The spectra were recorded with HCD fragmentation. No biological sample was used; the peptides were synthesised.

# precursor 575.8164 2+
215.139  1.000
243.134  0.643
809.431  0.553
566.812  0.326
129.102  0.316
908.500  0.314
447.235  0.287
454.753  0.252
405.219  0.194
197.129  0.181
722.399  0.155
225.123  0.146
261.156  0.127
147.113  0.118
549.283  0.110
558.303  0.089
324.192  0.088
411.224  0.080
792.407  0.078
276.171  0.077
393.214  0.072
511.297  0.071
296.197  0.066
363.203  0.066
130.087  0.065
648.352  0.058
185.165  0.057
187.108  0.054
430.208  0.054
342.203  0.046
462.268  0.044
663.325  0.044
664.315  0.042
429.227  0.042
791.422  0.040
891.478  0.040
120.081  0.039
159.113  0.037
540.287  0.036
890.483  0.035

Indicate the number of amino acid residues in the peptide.
Peptide length = 9 residues.

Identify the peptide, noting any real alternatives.
ELVSFKWNK
Est. probability: 0.99
Also possible: none in contention

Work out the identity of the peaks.
a2 at 215.139, b2 at 243.134, y6 at 809.431, precursor-H2O 2+ at 566.812, y1-H2O at 129.102, y7 at 908.500, y3 at 447.235, y7 2+ at 454.753, y6 2+ at 405.219, y5 at 722.399, b2-H2O at 225.123, y2 at 261.156, y1 at 147.113, int SFKW at 549.283, b3-H2O at 324.192, b4-H2O at 411.224, y6-NH3 at 792.407, int FK at 276.171, y8 2+ at 511.297, int SFK at 363.203, y1-NH3 at 130.087, int VS at 187.108, y3-NH3 at 430.208, b3 at 342.203, y3-H2O at 429.227, y6-H2O at 791.422, y7-NH3 at 891.478, F immonium at 120.081, int VS-CO at 159.113, b7 at 890.483

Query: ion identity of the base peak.
Peak at m/z 215.139, assigned a2: the first 2 residues (EL), charge 1+, minus CO.

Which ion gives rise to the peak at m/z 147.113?
The ion y1 accounts for m/z 147.113: the last residue (K), charge 1+.

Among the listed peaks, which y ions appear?
y1, y2, y3, y5, y6, y7 and y8.

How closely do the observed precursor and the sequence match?
The calculated m/z equals 575.8164; accordingly, the error equals 0.0 ppm.